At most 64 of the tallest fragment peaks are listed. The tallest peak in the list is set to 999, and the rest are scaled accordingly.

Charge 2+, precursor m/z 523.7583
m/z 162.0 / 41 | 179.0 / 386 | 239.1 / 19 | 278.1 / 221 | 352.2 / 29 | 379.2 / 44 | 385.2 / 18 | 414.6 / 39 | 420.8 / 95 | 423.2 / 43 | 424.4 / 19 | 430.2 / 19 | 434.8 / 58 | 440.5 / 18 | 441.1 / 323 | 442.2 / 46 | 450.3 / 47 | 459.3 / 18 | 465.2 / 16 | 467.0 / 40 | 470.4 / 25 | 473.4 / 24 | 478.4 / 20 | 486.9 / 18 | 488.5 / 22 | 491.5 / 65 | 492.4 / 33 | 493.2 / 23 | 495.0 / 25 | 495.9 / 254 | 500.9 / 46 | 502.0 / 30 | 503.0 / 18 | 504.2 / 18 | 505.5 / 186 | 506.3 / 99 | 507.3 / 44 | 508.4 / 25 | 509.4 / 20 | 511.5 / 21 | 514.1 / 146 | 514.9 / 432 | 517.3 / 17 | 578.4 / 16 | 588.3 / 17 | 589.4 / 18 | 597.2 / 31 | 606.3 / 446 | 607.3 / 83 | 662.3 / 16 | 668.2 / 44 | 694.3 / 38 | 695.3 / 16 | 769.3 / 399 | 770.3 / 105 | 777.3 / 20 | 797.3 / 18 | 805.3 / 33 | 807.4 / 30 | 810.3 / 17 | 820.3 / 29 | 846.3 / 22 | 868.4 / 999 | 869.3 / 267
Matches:
  LQHAGVYVC[+57.0215] (almost certain)
Modified residues: carbamidomethylation on C9; Error: +0.5 ppm; Share of listed intensity explained: 69%; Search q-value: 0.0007; Specificity: one end was not made by the enzyme
Peak identities: 162.0 y1-NH3; 179.0 y1; 278.1 y2; 379.2 b3; 423.2 y3-H2O; 441.1 y3; 442.2 y3 13C; 450.3 b4; 514.9 parent-H2O(2+); 597.2 y5; 606.3 b6; 607.3 b6 13C; 668.2 y6; 769.3 b7; 770.3 b7 13C; 805.3 y7; 868.4 b8; 869.3 b8 13C

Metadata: Conditions of this sample: run type: standard; material: synthetic tryptic peptide pool. Note that the data were acquired on Orbitrap Fusion ETD with CID fragmentation. Low-resolution MS/MS; allow 0.5 m/z on fragment masses. No biological sample was used; the peptides were synthesised.